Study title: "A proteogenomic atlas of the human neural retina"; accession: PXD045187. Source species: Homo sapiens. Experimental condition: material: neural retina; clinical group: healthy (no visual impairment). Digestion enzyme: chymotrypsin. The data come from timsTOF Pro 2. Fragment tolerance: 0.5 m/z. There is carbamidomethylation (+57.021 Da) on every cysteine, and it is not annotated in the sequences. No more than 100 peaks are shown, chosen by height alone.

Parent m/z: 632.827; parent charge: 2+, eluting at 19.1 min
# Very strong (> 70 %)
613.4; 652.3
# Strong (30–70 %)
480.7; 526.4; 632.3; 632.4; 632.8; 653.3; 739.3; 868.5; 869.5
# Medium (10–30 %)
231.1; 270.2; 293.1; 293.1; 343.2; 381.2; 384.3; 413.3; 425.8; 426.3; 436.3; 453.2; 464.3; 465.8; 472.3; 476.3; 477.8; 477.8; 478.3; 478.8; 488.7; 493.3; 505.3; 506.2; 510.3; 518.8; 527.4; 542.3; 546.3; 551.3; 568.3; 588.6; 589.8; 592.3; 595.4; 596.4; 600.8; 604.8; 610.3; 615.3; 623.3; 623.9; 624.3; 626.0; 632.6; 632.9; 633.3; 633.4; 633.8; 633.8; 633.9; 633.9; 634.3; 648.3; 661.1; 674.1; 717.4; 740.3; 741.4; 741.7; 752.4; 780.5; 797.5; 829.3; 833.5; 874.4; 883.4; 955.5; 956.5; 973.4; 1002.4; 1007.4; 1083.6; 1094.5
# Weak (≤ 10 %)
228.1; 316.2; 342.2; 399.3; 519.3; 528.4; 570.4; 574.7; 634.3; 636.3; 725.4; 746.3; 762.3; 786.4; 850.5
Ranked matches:
1. GLKNLSPSASQY (firm, 99%)
Modifications: none | Monoisotopic mass: 1263.6459 Da | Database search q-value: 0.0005 | Protein: Guanylyl cyclase-activating protein 1 (GUCA1A, P43080) | Protein positions: 44-55 | Measured neutral mass: 1263.639 Da | Stretches of unproven order: G1-L2, K3-N4, P7-S8
Peaks accounted for:
y2-NH3	293.1
b4	413.3
b5	526.4
b5 isotope	527.4
b6-H2O	595.4
b6	613.4
prec-H2O^2+	623.9
y6	652.3
y6 isotope	653.3
y7	739.3
y7 isotope	740.3
b8-NH3	780.5
b8	797.5
b9-H2O	850.5
b9	868.5
b10	955.5
b10 isotope	956.5
b11	1083.6
y10	1094.5